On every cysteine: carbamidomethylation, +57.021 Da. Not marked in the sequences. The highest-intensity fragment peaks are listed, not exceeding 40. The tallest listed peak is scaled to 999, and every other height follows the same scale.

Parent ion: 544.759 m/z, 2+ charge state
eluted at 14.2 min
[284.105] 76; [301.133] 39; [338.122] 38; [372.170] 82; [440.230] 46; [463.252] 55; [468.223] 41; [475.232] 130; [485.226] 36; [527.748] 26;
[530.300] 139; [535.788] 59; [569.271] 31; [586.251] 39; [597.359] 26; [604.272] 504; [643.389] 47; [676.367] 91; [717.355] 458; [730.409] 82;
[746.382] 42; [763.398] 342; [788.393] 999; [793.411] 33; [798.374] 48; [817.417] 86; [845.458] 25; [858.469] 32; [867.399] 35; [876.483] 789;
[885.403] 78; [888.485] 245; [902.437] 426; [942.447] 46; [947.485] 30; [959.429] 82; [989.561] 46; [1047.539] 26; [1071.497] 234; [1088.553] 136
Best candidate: WNALEGQDR
Probability correct: 0.99
Mods: none
Monoisotopic mass: 1087.5047 Da
Backbone bonds with an ion: 5 of 8
Peaks accounted for: 284.11 b2-NH3, 301.13 b2, 372.17 b3, 468.22 b4-NH3, 475.23 y4, 604.27 y5, 717.36 y6, 788.39 y7, 885.40 y8-NH3, 902.44 y8

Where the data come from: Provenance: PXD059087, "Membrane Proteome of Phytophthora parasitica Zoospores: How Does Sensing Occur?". Origin (species): Phytophthora nicotianae. Recorded for this sample: material: zoospore flagella membrane fraction; time: zoospore stage; medium: V8 liquid medium, then 2% water agar for 7 days, zoospores released in water; extract: membrane-enriched (Mem-PER), SDS-PAGE gel band in-gel tryptic digest. The peptides come from proteins digested with trypsin. MS instrument: timsTOF Pro.